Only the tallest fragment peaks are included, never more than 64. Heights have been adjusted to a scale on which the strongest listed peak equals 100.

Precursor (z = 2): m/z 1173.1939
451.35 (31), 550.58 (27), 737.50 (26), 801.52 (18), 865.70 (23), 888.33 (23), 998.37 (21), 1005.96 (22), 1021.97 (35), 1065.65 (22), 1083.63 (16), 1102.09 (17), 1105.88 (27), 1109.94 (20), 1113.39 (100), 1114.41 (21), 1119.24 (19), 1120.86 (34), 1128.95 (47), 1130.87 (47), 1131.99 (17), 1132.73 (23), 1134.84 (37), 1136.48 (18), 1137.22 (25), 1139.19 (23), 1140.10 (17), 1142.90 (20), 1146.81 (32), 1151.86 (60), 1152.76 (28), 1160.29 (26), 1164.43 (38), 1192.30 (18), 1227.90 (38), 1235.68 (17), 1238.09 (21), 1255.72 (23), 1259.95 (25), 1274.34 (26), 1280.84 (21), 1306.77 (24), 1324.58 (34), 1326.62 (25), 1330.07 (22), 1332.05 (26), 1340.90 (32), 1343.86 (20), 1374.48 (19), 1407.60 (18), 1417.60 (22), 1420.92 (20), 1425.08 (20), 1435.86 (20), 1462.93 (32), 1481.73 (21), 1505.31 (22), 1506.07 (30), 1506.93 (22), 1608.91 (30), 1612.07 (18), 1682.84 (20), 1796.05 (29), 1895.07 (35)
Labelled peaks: 451.35 (y1), 865.70 (y5), 1065.65 (y7), 1306.77 (y9), 1608.91 (y12), 737.50 (b4), 1280.84 (b9), 1682.84 (b13), 1796.05 (b14), 1895.07 (b15), 1462.93 (b11-18), 1164.43 (p-18^2)
Possible peptides: {"(+304.21)-AVVYSNTIQSIMAIVK(+304.21)": "99%"}
Modified residues: a TMTpro tag on the N-terminus and a TMTpro tag on K16
Elemental formula: C94[13C]14H183N21[15N]4O29S
Theoretical neutral mass: 2344.3685 Da
Precursor mass error: +2.0 ppm
Share of listed intensity explained: 19%
Cleavages seen: 7 of 15
Protein match: Guanine nucleotide-binding protein G(i) subunit alpha-2 (GNAI2, P04899)
Protein positions: 71-86
Species: Homo sapiens
Order taken from the database: A1-Y4, S5-T7, I8-Q9, S10-I11, M12-A13

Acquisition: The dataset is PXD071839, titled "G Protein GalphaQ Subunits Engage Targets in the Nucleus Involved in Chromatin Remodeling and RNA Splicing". The sample under study is from Homo sapiens. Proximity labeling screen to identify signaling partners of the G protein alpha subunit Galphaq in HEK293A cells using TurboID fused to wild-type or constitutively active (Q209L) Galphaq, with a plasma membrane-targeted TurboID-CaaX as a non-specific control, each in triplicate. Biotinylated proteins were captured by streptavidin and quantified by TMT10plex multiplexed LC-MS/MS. Sample conditions: strain: HEK293A; material: cells; extract: streptavidin pulldown of biotinylated proteins; multiplexed conditions: Galphaq(Q209L)-TurboID, Galphaq(wild type)-TurboID, TurboID-CaaX control. The proteins had been digested by trypsin. Instrument: Orbitrap Fusion; fragmentation: CID. Low-resolution MS/MS; allow 0.5 m/z on fragment masses.